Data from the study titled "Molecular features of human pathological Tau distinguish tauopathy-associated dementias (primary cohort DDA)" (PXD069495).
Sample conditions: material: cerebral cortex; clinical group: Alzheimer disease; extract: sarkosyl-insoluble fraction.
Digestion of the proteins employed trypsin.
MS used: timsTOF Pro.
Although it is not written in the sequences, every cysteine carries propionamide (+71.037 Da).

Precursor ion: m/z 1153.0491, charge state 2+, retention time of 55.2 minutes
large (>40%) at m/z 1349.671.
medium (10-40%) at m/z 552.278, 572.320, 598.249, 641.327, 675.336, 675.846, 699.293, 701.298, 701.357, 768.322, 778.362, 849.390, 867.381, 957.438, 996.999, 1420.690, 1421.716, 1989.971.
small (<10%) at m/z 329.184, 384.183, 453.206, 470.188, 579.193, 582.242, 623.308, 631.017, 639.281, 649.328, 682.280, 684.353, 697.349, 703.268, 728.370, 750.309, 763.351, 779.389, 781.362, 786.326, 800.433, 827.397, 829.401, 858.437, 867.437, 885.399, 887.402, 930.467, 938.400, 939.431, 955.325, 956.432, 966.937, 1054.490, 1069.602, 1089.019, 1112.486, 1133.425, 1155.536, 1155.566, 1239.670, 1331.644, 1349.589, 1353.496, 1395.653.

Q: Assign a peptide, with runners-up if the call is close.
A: [Acetyl]-SGEPGQTSVAPPPEEVEPGSGVR (99%)

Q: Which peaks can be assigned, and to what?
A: 1349.671 = y13 | 572.320 = y6 | 1989.971 = y20 | 867.381 = b9-H2O | 699.293 = b7 | 1420.690 = y14 | 598.249 = b6 | 701.357 = y7 | 768.322 = b8-H2O | 675.336 = y13²⁺ | 956.432 = b10 | 786.326 = b8 | 800.433 = y8 | 470.188 = b5 | 1155.566 = y11 | 1331.644 = y13-H2O | 885.399 = b9

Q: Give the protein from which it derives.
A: Migration and invasion enhancer 1 (MIEN1, Q9BRT3), residues 2 to 24.